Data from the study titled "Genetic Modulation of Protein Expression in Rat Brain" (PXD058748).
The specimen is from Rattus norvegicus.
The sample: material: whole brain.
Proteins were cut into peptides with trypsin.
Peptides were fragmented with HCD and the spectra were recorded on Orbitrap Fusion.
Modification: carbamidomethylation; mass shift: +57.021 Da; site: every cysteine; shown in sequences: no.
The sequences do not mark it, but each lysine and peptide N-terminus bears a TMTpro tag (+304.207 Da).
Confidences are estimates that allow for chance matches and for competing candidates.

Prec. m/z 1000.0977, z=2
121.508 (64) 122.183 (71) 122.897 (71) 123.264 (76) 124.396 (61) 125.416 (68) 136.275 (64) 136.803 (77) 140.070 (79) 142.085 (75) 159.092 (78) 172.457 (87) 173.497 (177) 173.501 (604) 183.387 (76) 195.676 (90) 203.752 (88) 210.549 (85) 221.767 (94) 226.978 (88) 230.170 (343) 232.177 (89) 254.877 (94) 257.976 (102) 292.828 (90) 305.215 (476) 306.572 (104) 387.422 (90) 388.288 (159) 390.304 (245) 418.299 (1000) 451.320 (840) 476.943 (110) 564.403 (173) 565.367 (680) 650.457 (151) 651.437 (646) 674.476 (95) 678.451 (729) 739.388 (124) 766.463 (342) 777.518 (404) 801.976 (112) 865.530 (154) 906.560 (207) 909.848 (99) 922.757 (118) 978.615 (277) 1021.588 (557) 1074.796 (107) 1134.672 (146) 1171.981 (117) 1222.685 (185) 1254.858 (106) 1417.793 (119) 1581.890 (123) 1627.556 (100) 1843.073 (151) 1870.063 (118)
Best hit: LFLVEDLVDSLK (confident)
Molecular formula: C81[13C]14H157N15[15N]4O26
Theoretical neutral mass: 1998.1898 Da
Mass error: -4.5 ppm
Share of listed intensity explained: 61%
Backbone bonds with an ion: 11 of 11
Organism: Rattus norvegicus
Observed mass: 1998.181 Da
Order taken from the database: none
Explained peaks: 305.215 intact tag; 390.304 a1; 418.299 b1; 451.320 y1; 564.403 y2; 565.367 b2; 650.457 a3; 651.437 y3; 678.451 b3; 766.463 y4; 777.518 b4; 865.530 y5; 906.560 b5; 978.615 y6; 1021.588 b6; 1134.672 b7; 1222.685 y8; 1417.793 b10-H2O